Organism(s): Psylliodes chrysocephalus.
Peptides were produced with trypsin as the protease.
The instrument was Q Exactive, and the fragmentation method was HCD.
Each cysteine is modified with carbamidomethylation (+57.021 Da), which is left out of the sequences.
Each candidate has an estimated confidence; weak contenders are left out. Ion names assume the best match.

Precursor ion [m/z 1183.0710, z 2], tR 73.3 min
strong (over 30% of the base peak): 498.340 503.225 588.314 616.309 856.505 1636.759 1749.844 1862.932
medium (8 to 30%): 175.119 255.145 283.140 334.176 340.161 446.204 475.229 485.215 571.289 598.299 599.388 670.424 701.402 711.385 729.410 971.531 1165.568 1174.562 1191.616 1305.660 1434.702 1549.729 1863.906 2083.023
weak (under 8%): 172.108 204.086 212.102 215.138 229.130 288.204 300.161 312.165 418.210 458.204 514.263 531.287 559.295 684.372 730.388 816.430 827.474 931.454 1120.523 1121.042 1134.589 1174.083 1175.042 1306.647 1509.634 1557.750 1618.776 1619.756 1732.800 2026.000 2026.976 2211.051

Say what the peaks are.
y1 +R 175.119
y2 +I 288.204
y4 +PI 498.340
y5 +T 599.388
y6 +A 670.424
y7 +W 856.505
y8 +D 971.531
y9 +Y 1134.589
y10 +G 1191.616
y11 +N 1305.660
y12 +E 1434.702
y13 +D 1549.729
y14 +S 1636.759
y15 +I 1749.844
y16 +I 1862.932
y17 +Y 2026.000
y18 +G 2083.023
b3 +GPG 212.102
b4 +A 283.140
b5 +G 340.161
b6 +Y 503.225
b7 +I 616.309
b9 +IS 816.430
b10 +D 931.454
b6-18 485.215
b7-18 598.299
b8-18 711.385
a4 255.145
a5 312.165
a6 475.229
a7 588.314
precursor-17^2 1174.562
int(GYI) 334.176
int(PGAGY) 446.204

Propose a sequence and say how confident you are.
GPGAGYIISDENGYDWATPIIR, probability 90%

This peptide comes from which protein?
Obscurin (PSYICH_LOCUS8494, A0A9P0GFX6), residues 3798 to 3819.

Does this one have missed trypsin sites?
No site was missed.

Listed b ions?
b3, b4, b5, b6, b7, b9 and b10.

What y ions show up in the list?
y1, y2, y4, y5, y6, y7, y8, y9, y10, y11, y12, y13, y14, y15, y16, y17 and y18.